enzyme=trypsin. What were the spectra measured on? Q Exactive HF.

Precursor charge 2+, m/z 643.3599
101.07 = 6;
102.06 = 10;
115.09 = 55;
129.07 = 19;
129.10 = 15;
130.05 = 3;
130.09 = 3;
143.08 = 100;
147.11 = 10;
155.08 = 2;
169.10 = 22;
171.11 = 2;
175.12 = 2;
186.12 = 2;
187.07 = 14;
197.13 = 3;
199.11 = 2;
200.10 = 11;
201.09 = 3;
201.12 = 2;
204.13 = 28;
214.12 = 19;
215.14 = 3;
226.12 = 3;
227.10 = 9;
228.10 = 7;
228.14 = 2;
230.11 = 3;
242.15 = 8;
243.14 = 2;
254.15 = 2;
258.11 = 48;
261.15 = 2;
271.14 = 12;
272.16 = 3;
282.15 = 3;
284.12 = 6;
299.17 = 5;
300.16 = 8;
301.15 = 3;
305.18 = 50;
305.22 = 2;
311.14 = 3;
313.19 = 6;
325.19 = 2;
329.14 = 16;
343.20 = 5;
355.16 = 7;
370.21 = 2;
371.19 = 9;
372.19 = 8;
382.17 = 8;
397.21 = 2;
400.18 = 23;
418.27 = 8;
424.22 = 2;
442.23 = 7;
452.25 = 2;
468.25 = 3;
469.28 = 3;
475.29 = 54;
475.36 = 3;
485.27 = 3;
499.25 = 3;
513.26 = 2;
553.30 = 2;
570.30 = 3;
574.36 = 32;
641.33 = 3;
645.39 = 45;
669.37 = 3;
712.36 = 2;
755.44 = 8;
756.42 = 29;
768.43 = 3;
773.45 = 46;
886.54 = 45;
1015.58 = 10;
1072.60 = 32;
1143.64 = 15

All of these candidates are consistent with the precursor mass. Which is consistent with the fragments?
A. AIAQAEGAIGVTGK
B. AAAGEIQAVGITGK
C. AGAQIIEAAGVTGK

Candidate B: AAAGEIQAVGITGK. Count of matched b and y ions: 7 for A, 19 for B and 5 for C.

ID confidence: almost certain
What each peak is:
Imm-Q 101.07
Imm-E 102.06
a2 115.09
int. AG 129.07
y1-H2O 129.10
y1-NH3 130.09
b2 143.08
y1 147.11
int. AV 171.11
a3 186.12
int. GE 187.07
int. IT-H2O 197.13
int. QA 200.10
y2 204.13
b3 214.12
int. IT 215.14
int. AVG 228.14
int. IQ 242.15
int. GIT-H2O 254.15
int. AGE 258.11
b4 271.14
int. GIT 272.16
int. GEI-H2O 282.15
int. QAV 299.17
int. GEI 300.16
y3 305.18
int. IQA 313.19
int. AAGE 329.14
int. EIQ 371.19
a5 372.19
b5-H2O 382.17
b5 400.18
y4 418.27
int. EIQA 442.23
y5 475.29
a6 485.27
b6 513.26
y6 574.36
b7 641.33
y7 645.39
b8 712.36
y8-H2O 755.44
y8-NH3 756.42
y8 773.45
y9 886.54
y10 1015.58
y11 1072.60
y12 1143.64